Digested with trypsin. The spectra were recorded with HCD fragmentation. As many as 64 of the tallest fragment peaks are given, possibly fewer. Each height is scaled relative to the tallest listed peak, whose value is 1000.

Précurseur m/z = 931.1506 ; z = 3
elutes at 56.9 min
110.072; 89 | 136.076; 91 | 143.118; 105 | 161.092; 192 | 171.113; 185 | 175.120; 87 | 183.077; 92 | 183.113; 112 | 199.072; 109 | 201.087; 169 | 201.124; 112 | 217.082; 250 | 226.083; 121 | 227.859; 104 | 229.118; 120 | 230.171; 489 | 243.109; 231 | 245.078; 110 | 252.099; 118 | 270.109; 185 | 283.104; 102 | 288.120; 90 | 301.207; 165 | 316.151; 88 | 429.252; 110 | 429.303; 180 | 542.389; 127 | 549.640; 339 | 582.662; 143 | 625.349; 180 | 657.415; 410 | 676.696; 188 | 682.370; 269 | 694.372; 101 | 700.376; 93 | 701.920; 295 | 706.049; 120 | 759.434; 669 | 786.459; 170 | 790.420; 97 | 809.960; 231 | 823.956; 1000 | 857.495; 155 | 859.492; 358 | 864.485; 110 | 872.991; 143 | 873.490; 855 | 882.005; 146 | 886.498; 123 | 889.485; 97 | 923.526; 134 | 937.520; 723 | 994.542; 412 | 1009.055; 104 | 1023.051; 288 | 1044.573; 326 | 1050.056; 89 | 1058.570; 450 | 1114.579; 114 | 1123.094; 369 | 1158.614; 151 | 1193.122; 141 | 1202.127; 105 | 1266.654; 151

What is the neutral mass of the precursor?
2790.430 Da, where the mass equals 3 times (m/z − 1.00728).

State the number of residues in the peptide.
Length: 23 residues.

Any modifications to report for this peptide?
Yes, it carries a TMT 6/10/11-plex tag on K2 and a TMT 6/10/11-plex tag on K9.

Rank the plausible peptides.
AK[TMT6plex]LDEASTK[TMT6plex]DEVQNGAEASEVAA, 99%

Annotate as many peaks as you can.
161.092 y(2); 429.303 b(2); 542.389 b(3); 657.415 b(4); 786.459 b(5); 857.495 b(6); 429.252 b(6)++; 701.920 b(9)++; 759.434 b(10)++; 823.956 b(11)++; 873.490 b(12)++; 937.520 b(13)++; 994.542 b(14)++; 1023.051 b(15)++; 1058.570 b(16)++; 1123.094 b(17)++; 1158.614 b(18)++; 1202.127 b(19)++; 1266.654 b(20)++; 864.485 b(12)-H2O++; 1050.056 b(16)-NH3++; 1114.579 b(17)-NH3++; 1193.122 b(19)-H2O++; 143.118 int. VA-CO; 171.113 int. VA; 183.077 int. EA-H2O; 199.072 int. SE-H2O; 201.087 int. EA; 201.124 int. LD-CO; 217.082 int. SE; 229.118 int. LD; 243.109 int. QN; 245.078 int. DE; 270.109 int. EAS-H2O; 288.120 int. EAS; 316.151 int. SEV; 230.171 intact tag

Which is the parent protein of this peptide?
Anon1A4 (Df31, O16043), residues 161 to 183.

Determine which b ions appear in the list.
b2, b3, b4, b5, b6, b9, b10, b11, b12, b13, b14, b15, b16, b17, b18, b19 and b20.

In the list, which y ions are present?
y2.